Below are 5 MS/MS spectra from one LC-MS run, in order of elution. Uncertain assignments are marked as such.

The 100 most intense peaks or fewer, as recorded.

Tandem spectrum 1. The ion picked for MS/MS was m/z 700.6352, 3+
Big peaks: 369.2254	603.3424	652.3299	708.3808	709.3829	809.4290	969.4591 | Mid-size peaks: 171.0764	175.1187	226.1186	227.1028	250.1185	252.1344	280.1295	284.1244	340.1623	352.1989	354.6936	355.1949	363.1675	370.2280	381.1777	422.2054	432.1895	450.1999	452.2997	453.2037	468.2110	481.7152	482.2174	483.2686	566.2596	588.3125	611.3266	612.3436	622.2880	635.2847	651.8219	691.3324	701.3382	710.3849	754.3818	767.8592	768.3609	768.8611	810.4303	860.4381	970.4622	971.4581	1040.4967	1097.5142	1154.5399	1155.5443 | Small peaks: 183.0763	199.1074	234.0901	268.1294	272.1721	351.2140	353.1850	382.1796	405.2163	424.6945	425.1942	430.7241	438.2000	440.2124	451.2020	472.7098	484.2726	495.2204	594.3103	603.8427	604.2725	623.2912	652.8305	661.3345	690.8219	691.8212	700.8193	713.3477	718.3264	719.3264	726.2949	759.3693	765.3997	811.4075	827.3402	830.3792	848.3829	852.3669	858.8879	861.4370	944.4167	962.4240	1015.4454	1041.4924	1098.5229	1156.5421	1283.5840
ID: (ac)-AS(ph)PTSPGPEGGAC(cam)TPQNPPR
Est. probability: 0.90
Close rivals: none
Calculated monoisotopic mass: 2098.8779 Da | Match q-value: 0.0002
Explained peaks: 708.3808 [y6]; 369.2254 [y3]; 709.3829 [y6 iso1]; 969.4591 [y8]; 809.4290 [y7]; 767.8592 [y15 2+]; 354.6936 [y6 2+]; 768.3609 [y15 2+ iso1]; 483.2686 [y4]; 970.4622 [y8 iso1]; 381.1777 [b4-H3PO4]; 1154.5399 [y11]; 622.2880 [b7-H3PO4]; 280.1295 [b3-H3PO4]; 252.1344 [int. PGP]; 810.4303 [y7 iso1]; 468.2110 [b5-H3PO4]; 175.1187 [y1]; 1155.5443 [y11 iso1]; 340.1623 [int. PQN]; 768.8611 [y15 2+ iso2]; 611.3266 [y5]; 226.1186 [int. PQ]; 370.2280 [y3 iso1]; 1097.5142 [y10]; 710.3849 [y6 iso2]; 284.1244 [int. GPE]; 355.1949 [y6 2+ iso1]; 227.1028 [int. PE]; 1040.4967 [y9]; 971.4581 [y8 iso2]; 352.1989 [y3-NH3]; 183.0763 [b2-H3PO4]; 690.8219 [y13 2+]; 272.1721 [y2]; 623.2912 [b7-H3PO4 iso1]; 1098.5229 [y10 iso1]; 199.1074 [int. PT]; 962.4240 [b11-H3PO4]; 1156.5421 [y11 iso2]; 495.2204 [int. PGPEGG]; 484.2726 [y4 iso1]; 848.3829 [b9-H3PO4]; 405.2163 [y7 2+]; 438.2000 [int. PGPEG]; 1283.5840 [y12]; 351.2140 [y3-H2O]; 440.2124 [int. PTSPG]; 1041.4924 [y9 iso1]; 382.1796 [b4-H3PO4 iso1]

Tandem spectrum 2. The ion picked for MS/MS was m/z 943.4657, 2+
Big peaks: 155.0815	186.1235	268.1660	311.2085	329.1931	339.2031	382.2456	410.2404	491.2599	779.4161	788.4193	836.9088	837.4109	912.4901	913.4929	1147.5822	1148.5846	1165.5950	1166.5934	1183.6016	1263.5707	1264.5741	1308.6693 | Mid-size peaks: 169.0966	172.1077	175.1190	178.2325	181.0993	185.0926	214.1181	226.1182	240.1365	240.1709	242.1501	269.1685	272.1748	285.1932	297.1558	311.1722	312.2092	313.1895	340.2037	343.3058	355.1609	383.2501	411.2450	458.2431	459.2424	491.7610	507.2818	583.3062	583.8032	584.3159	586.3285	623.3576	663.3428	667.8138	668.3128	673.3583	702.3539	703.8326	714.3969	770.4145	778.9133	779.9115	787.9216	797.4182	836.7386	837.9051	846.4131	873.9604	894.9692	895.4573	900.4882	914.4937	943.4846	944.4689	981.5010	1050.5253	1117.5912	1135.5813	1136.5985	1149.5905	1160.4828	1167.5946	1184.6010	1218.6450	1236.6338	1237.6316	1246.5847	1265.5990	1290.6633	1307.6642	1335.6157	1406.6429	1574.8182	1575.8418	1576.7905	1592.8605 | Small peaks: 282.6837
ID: NVPGLAAPSS(ph)PTQKEGPR
Est. probability: 0.98
Close rivals: none
Calculated monoisotopic mass: 1884.9095 Da
Explained peaks: 1165.5950 [y11-H3PO4]; 1166.5934 [y11-H3PO4 iso1]; 268.1660 [int. PGL]; 912.4901 [y8]; 339.2031 [int. PGLA]; 186.1235 [a2]; 837.4109 [y16 2+ iso1]; 410.2404 [int. PGLAA]; 1263.5707 [y11]; 1264.5741 [y11 iso1]; 329.1931 [y3]; 913.4929 [y8 iso1]; 836.9088 [y16 2+]; 491.2599 [y9-H3PO4 2+]; 1308.6693 [y13-H3PO4 iso1]; 788.4193 [y16-H3PO4 2+ iso1]; 1236.6338 [y12-H3PO4]; 1237.6316 [y12-H3PO4 iso1]; 1307.6642 [y13-H3PO4]; 787.9216 [y16-H3PO4 2+]; 1167.5946 [y11-H3PO4 iso2]; 586.3285 [y5]; 175.1190 [y1]; 895.4573 [y8-NH3]; 837.9051 [y16 2+ iso2]; 214.1181 [b2]; 458.2431 [y4]; 668.3128 [y12 2+ iso1]; 981.5010 [y9-H3PO4]; 269.1685 [int. PGL iso1]; 623.3576 [b7]; 1574.8182 [y16-H3PO4]; 797.4182 [y7-H2O]; 411.2450 [int. PGLAA iso1]; 583.3062 [y11-H3PO4 2+]; 491.7610 [y9-H3PO4 2+ iso1]; 313.1895 [int. GLAA]; 914.4937 [y8 iso2]; 667.8138 [y12 2+]; 714.3969 [y6]; 240.1365 [int. AAP]; 340.2037 [int. PGLA iso1]; 583.8032 [y11-H3PO4 2+ iso1]; 242.1501 [int. GLA]; 459.2424 [y4 iso1]; 311.1722 [b3]; 272.1748 [y2]

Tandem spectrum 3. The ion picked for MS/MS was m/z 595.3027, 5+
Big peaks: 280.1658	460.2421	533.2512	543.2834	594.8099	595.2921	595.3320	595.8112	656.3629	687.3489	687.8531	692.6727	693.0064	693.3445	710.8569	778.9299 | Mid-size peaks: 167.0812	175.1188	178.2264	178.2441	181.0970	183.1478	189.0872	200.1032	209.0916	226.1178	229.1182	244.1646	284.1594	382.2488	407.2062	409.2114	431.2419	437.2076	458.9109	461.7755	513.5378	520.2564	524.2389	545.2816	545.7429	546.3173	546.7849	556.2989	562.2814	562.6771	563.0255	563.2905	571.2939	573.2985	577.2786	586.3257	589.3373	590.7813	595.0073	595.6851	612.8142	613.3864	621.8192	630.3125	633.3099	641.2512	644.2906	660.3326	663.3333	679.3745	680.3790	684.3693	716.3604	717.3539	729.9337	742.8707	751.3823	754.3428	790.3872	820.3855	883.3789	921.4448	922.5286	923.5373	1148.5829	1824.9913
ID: T(ph)PALSPQRPLTTQQPQSGTLKEPDSSK
Est. probability: 0.65
Close rivals: TPALS(ph)PQRPLTTQQPQSGTLKEPDSSK 0.25
Explained peaks for the first candidate: 687.3489 [y13 2+]; 687.8531 [y13 2+ iso1]; 533.2512 [y5]; 742.8707 [y14-NH3 2+]; 751.3823 [y14 2+]; 663.3333 [b12-H2O 2+]; 612.8142 [b11-H2O 2+]; 630.3125 [y12-NH3 2+]; 621.8192 [b11 2+]; 1148.5829 [y11]; 790.3872 [y7]; 644.2906 [y6-H2O]; 181.0970 [b2-H3PO4]; 562.2814 [b10-H2O 2+]; 571.2939 [b10 2+]

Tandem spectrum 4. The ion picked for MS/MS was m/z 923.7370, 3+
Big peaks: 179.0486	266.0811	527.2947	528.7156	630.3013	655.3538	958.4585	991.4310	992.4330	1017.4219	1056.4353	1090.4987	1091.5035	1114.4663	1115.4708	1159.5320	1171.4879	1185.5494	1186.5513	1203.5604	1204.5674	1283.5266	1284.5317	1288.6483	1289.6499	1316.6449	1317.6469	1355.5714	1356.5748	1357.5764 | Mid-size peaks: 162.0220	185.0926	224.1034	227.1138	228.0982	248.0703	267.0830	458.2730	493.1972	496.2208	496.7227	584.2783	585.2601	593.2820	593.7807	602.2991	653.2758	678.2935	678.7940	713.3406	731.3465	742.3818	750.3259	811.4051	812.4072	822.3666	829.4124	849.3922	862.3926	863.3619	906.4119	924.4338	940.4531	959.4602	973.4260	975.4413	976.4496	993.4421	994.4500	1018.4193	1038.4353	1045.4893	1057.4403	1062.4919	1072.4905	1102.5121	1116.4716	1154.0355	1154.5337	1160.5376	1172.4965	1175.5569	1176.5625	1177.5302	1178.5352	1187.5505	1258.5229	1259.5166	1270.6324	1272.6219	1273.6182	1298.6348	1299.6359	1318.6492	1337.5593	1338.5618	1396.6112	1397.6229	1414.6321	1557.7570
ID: SRTLS(ph)QSSESGTLPSGPPGHTMEVSC(cam)
Est. probability: 0.95
Close rivals: none
Calculated monoisotopic mass: 2768.1783 Da | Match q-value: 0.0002
Explained peaks: 266.0811 [y2]; 179.0486 [y1]; 1355.5714 [y13]; 1356.5748 [y13 iso1]; 1114.4663 [y10]; 1316.6449 [b13-H3PO4]; 1283.5266 [b12-H2O]; 1203.5604 [b12-H3PO4]; 958.4585 [b9-H3PO4]; 1115.4708 [y10 iso1]; 1317.6469 [b13-H3PO4 iso1]; 655.3538 [b6-H3PO4]; 1284.5317 [b12-H2O iso1]; 527.2947 [b5-H3PO4]; 1357.5764 [y13 iso2]; 1171.4879 [y11]; 1204.5674 [b12-H3PO4 iso1]; 1056.4353 [b9]; 1017.4219 [y9]; 528.7156 [b9 2+]; 959.4602 [b9-H3PO4 iso1]; 1258.5229 [y12]; 458.2730 [b4]; 1337.5593 [y13-H2O]; 742.3818 [b7-H3PO4]; 1154.5337 [b23-H3PO4 2+ iso1]; 829.4124 [b8-H3PO4]; 1116.4716 [y10 iso2]; 678.2935 [y13 2+]; 1045.4893 [b10-H3PO4]; 1414.6321 [b13]; 1038.4353 [b9-H2O]; 1102.5121 [b11-H3PO4]; 1396.6112 [b13-H2O]; 1172.4965 [y11 iso1]; 1338.5618 [y13-H2O iso1]; 653.2758 [int. PGHTME]; 1154.0355 [b23-H3PO4 2+]; 1397.6229 [b13-H2O iso1]; 185.0926 [int. PS]; 267.0830 [y2 iso1]; 1318.6492 [b13-H3PO4 iso2]; 678.7940 [y13 2+ iso1]; 1557.7570 [b16-H3PO4]; 1057.4403 [b9 iso1]; 248.0703 [y2-H2O]; 1018.4193 [y9 iso1]; 1259.5166 [y12 iso1]; 227.1138 [b2-NH3]

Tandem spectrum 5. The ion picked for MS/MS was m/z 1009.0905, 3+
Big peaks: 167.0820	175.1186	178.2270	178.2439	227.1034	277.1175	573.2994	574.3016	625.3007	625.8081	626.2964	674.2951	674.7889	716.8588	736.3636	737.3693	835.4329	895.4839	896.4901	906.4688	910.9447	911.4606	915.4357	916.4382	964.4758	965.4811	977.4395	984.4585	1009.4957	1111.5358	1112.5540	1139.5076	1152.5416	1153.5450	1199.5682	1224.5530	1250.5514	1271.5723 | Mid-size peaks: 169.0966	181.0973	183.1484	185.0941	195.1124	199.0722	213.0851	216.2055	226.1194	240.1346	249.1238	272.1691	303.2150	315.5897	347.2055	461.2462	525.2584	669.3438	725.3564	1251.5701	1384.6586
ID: TAC(cam)PTITNDPDC(cam)QS(ph)LC(cam)FEVYPETAR
Est. probability: 0.45
Close rivals: T(ph)AC(cam)PTITNDPDC(cam)QSLC(cam)FEVYPETAR 0.25; TAC(cam)PT(ph)ITNDPDC(cam)QSLC(cam)FEVYPETAR 0.15; none of these 0.15
Explained peaks for the first candidate: 573.2994 [y5]; 736.3636 [y6]; 175.1186 [y1]; 964.4758 [y8]; 835.4329 [y7]; 1271.5723 [y10]; 737.3693 [y6 iso1]; 1111.5358 [y9]; 965.4811 [y8 iso1]; 626.2964 [b6-H2O]; 574.3016 [y5 iso1]; 1384.6586 [y11]; 347.2055 [y3]

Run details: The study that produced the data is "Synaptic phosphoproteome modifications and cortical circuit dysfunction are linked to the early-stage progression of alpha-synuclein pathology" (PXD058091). Sample origin: Mus musculus. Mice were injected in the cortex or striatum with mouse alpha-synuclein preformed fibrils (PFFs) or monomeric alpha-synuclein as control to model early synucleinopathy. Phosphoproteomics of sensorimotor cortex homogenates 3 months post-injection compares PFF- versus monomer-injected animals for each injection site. The sample: strain: C57; material: sensorimotor cortex homogenate; treatment: monomeric alpha-synuclein (control); time: 3 months post-injection; extract: phosphopeptide enrichment (PolyMAC). The digest was prepared with trypsin. Acquisition: HCD on Orbitrap Fusion Lumos.